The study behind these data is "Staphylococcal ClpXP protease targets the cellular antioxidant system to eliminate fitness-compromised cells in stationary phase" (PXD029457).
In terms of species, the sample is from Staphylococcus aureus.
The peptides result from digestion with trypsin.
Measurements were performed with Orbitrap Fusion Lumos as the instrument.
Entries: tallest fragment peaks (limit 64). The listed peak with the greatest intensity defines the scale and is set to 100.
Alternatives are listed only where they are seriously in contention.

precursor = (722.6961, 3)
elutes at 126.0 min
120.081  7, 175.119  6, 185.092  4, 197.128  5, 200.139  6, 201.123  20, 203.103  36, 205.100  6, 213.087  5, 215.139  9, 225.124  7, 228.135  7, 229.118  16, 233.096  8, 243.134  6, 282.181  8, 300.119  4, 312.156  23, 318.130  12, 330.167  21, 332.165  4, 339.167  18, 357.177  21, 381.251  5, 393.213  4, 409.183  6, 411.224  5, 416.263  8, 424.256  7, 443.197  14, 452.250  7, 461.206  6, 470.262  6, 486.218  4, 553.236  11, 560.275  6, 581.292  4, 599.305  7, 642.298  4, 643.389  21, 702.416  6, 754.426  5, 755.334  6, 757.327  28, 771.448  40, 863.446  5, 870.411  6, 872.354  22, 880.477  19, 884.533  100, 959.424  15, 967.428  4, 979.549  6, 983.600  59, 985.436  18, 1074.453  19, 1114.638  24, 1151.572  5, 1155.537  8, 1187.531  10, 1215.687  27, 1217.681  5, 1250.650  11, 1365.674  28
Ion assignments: 203.103 y2 +PS, 318.130 y3 +D, 755.334 y8, 959.424 y10 +GF, 1074.453 y11 +D, 1187.531 y12 +L, 243.134 b2 +EL, 357.177 b3 +N, 470.262 b4 +I, 599.305 b5 +E, 880.477 b8 +PLA, 979.549 b9 +V, 185.092 y2-H2O, 300.119 y3-H2O, 225.124 b2-H2O, 339.167 b3-H2O, 452.250 b4-H2O, 581.292 b5-H2O, 863.446 b8-NH3, 215.139 a2, 282.181 PLA internal, 312.156 VDP internal, 381.251 PLAV internal, 409.183 HGVD internal, 411.224 EPLA internal, 120.081 imm. F
Top hit: ELNIEPLAVLDGFGSHGVDPS 99%
Share of listed intensity explained: 32%; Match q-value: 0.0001; Protein: Probable acetyl-CoA acyltransferase (SAV0354, Q99WM3); Measured neutral mass: 2165.066 Da; Specificity: one end was not made by the enzyme; Order taken from the database: E1-L2, P6-A8, G12-F13, G14-V18, P20-S21